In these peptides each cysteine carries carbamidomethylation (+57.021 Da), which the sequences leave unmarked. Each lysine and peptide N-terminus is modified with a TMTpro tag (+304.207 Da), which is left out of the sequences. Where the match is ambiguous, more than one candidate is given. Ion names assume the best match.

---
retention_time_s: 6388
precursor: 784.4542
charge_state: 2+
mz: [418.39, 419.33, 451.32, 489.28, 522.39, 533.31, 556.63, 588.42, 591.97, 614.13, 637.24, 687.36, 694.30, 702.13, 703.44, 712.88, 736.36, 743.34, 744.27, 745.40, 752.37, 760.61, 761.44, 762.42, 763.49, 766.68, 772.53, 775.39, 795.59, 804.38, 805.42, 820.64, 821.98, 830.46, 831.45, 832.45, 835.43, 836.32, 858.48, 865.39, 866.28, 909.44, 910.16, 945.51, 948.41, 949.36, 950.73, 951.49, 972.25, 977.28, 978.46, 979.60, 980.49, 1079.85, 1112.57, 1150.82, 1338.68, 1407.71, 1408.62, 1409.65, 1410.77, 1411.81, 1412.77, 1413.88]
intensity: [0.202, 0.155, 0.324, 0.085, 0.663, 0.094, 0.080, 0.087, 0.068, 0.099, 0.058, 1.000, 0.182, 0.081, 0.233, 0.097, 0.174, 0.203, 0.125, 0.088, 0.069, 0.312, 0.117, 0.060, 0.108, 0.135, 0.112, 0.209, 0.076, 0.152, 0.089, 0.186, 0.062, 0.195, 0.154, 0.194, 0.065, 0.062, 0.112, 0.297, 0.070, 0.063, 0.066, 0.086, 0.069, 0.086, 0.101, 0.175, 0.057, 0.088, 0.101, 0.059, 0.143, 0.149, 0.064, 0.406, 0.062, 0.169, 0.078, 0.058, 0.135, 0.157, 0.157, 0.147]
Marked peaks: 736.36 = y6, 865.39 = y7, 980.49 = y8, 1150.82 = y10, 418.39 = b1, 489.28 = b2, 588.42 = b3, 703.44 = b4, 832.45 = b5, 945.51 = b6, 775.39 = precursor-H2O²⁺, 866.28 = y7 iso1
Peptide: IAVDELFTSLR
Confidence in the match: 99%
Lower-ranked matches: none close
Modified residues: only the fixed ones | Chemical formula: C65[13C]7H119N15[15N]2O21 | Calculated monoisotopic mass: 1566.8942 Da | Error: -0.2 ppm | Matched intensity: 23% | From protein: Sec1 family domain-containing protein 2 (SCFD2, Q8WU76) | Position in protein: 535-545 | Taxon: Homo sapiens | Observed mass: 1566.894 Da

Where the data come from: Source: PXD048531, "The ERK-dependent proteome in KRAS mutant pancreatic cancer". The biological source of the sample is Homo sapiens. Sample conditions: material: cultured cells; health: pancreatic ductal adenocarcinoma (KRAS mutant); extract: total peptides (global proteome); multiplexed conditions: SCH772984 1 uM vs vehicle (DMSO), 1 h and 24 h; fraction: 16. Cleavage enzyme: trypsin. Instrument used: Orbitrap Fusion Lumos. Fragmentation used: CID. Fragment m/z values are accurate only to about 0.5.